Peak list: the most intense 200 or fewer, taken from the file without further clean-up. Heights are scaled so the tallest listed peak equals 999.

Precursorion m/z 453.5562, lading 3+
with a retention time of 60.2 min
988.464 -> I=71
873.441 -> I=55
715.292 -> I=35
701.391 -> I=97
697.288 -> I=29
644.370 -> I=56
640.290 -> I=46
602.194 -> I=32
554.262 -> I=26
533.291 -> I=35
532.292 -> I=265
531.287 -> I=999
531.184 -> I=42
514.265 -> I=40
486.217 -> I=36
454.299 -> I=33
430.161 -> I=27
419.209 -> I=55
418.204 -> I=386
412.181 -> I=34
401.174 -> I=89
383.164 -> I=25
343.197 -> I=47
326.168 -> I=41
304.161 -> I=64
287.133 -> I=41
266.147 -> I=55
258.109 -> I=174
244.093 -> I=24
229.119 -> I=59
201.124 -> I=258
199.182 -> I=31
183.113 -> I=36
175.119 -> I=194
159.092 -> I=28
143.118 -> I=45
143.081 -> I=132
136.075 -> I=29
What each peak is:
- 143.08: b2
- 175.12: y1
- 201.12: internal DI-CO
- 229.12: internal DI
- 244.09: internal NE
- 258.11: b3
- 266.15: y4++
- 287.13: y2-NH3
- 304.16: y2
- 401.17: y3-NH3
- 418.20: y3
- 419.21: y3 M+1
- 486.22: b5
- 514.27: y4-NH3
- 531.29: y4
- 532.29: y4 M+1
- 533.29: y4 M+2
- 644.37: y5
- 701.39: y6
- 715.29: b8
- 873.44: y8
- 988.46: y9
Suggested sequence: AADIDGDGILNER - very high
Chemical formula: C55H91N17O23
Precursor mass error: -0.4 ppm
Share of listed intensity explained: 85%
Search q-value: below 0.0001
Protein match: Thrombospondin-1 (THBS1, P07996)
Organism: Homo sapiens
Residues the ladder does not order: G6-D7

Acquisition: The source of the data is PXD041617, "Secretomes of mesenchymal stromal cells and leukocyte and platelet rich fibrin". The sample originates from Homo sapiens. Sample details: material: L-PRF conditioned medium; extract: conditioned medium, 3 kDa ultrafiltration. Digestion: trypsin. Instrument: LTQ Orbitrap Elite (fragmentation by HCD).